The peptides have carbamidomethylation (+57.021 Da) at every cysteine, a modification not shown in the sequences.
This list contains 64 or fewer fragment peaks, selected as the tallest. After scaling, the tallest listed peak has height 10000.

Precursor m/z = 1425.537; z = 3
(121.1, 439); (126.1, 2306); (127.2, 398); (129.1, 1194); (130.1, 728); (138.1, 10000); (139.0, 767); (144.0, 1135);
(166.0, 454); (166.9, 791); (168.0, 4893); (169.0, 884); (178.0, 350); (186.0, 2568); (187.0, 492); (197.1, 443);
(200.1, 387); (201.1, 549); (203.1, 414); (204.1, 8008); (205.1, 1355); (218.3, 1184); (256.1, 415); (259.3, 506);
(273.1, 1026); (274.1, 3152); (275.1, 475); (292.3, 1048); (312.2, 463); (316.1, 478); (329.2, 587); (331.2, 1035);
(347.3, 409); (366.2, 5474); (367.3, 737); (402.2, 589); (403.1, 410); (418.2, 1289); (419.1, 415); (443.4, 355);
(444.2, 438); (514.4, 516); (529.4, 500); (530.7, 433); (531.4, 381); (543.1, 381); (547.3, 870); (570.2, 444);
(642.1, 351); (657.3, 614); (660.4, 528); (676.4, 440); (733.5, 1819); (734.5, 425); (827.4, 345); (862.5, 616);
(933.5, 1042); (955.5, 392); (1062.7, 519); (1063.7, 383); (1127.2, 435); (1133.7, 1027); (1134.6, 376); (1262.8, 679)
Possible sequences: no confident match
Measured neutral mass: 4273.589 Da

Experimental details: Material from Homo sapiens was analysed. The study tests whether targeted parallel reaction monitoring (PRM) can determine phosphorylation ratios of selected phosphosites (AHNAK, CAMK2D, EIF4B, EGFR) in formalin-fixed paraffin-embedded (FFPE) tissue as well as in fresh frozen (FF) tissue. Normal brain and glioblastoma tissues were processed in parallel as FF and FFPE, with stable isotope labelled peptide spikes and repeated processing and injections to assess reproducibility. Recorded for this sample: material: fresh frozen brain tissue; clinical group: normal brain. Data acquired on Orbitrap Fusion Lumos. Fragment masses are of low resolution, good to about 0.5 m/z.